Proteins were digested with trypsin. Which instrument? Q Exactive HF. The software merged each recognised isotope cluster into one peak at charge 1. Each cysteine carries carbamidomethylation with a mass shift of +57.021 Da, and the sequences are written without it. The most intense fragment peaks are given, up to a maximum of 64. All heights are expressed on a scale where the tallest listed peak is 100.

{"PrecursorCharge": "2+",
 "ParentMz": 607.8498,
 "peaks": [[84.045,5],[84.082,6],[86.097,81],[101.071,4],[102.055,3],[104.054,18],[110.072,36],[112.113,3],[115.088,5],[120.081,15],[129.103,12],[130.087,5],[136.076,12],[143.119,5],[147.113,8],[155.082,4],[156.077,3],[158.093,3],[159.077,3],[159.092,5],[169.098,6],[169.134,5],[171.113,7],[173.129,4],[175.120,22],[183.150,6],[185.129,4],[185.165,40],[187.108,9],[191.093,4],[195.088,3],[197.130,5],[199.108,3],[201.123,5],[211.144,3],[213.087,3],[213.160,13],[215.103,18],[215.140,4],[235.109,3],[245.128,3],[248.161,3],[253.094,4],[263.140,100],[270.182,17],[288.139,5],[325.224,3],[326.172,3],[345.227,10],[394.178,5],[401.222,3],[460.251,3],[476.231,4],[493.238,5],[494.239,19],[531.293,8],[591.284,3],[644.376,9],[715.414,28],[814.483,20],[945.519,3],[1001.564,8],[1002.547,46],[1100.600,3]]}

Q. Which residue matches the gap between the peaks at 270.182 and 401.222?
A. Spacing 131.040 -> methionine (M), residue mass 131.040.

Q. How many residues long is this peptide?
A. A total of 12 residues.

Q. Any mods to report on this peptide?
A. None to report.

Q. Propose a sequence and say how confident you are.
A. LVGMVALADVAR, 0.99

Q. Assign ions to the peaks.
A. 86.097: imm. L/I | 104.054: imm. M | 143.119: int VA-CO | 158.093: y1-NH3 | 171.113: int VA | 175.120: y1 | 185.129: int AL | 185.165: a2 | 187.108: int DV-CO | 213.160: b2 | 215.103: int DV | 270.182: b3 | 288.139: int VGM | 345.227: y3 | 401.222: b4 | 460.251: y4 | 531.293: y5 | 644.376: y6 | 715.414: y7 | 814.483: y8 | 945.519: y9 | 1002.547: y10